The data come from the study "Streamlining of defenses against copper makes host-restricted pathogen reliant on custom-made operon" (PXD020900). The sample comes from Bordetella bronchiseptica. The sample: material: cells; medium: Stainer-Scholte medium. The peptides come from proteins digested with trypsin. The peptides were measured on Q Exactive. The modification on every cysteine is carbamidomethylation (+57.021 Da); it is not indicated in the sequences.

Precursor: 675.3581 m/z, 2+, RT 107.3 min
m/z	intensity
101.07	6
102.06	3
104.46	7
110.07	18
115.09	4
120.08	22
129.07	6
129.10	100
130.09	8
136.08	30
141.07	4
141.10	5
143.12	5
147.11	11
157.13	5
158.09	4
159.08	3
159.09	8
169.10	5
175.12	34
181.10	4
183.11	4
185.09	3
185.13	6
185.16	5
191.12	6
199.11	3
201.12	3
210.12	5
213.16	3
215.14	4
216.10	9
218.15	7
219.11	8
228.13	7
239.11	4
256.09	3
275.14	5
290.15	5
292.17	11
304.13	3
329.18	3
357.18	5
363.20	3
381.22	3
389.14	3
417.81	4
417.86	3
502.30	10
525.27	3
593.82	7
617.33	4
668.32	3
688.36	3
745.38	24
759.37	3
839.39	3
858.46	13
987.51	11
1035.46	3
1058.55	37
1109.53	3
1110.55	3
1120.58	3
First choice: YKAELGADLVDR (prob. 0.99)
Molecular formula: C59H96N16O20 | Calculated mass: 1348.6987 Da | Mass error: +2.2 ppm | Intensity explained: 39% | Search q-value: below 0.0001 | Protein's organism: Bordetella bronchiseptica
Peak assignments: 102.06 -> immonium E, 136.08 -> immonium Y, 158.09 -> y1-NH3, 175.12 -> y1, 275.14 -> b2-NH3, 290.15 -> y2, 292.17 -> b2, 329.18 -> internal-KAE, 357.18 -> internal-LGAD, 363.20 -> b3, 502.30 -> y4, 593.82 -> y11^2, 617.33 -> y5, 688.36 -> y6, 745.38 -> y7, 858.46 -> y8, 987.51 -> y9, 1058.55 -> y10